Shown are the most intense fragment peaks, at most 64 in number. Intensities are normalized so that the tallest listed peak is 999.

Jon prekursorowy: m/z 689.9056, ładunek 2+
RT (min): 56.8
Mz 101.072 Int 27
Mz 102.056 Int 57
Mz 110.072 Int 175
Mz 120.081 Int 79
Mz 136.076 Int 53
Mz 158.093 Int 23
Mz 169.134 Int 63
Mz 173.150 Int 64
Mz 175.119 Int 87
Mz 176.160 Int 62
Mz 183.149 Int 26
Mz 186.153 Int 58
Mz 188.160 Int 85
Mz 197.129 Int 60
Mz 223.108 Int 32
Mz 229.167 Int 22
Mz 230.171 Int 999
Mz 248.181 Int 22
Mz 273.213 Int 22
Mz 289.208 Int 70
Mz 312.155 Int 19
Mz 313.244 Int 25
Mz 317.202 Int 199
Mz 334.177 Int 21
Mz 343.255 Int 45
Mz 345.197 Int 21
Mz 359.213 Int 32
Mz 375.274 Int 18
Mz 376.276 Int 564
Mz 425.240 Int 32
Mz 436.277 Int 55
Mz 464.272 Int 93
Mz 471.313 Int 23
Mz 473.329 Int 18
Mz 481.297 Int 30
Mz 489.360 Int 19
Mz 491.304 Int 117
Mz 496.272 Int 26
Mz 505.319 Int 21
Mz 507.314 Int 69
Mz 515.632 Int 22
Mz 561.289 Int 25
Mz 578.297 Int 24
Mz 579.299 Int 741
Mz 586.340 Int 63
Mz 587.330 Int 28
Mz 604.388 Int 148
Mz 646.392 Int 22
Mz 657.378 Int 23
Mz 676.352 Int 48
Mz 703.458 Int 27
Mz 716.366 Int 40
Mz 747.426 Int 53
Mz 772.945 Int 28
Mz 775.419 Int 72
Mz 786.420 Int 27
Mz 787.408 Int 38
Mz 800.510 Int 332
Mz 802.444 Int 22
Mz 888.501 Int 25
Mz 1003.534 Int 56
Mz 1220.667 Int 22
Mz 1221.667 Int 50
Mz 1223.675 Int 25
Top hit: (tmt)-SFDPVLDK(tmt) [high]
Modifications: a TMT 6/10/11-plex tag on the N-terminus and a TMT 6/10/11-plex tag on K8
Formula: C58[13C]8H105N11[15N]2O18
Theoretical neutral mass: 1377.7910 Da
Precursor error: +4.1 ppm
Share of listed intensity explained: 71%
Bonds covered: 7 of 7
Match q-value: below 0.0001
Protein: Ubiquinone biosynthesis O-methyltransferase, mitochondrial (Coq3, Q8BMS4)
Position in protein: 190-197
Protein's organism: Mus musculus
Observed mass: 1377.797 Da
Fragment assignments:
| m/z | ion |
|---|---|
| 120.081 | F immonium |
| 169.134 | PV-CO internal |
| 197.129 | PV internal |
| 230.171 | intact tag |
| 289.208 | a1 |
| 312.155 | DPV internal |
| 317.202 | b1 |
| 376.276 | y1 |
| 425.240 | DPVL internal |
| 436.277 | a2 |
| 464.272 | b2 |
| 491.304 | y2 |
| 561.289 | b3-H2O |
| 579.299 | b3 |
| 604.388 | y3 |
| 676.352 | b4 |
| 703.458 | y4 |
| 747.426 | a5 |
| 775.419 | b5 |
| 800.510 | y5 |
| 888.501 | b6 |
| 1003.534 | b7 |

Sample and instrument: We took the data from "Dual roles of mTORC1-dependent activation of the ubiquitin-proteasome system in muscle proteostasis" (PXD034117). The specimen is from Mus musculus. The proteins were cleaved with trypsin. The peptides were measured on Q Exactive HF.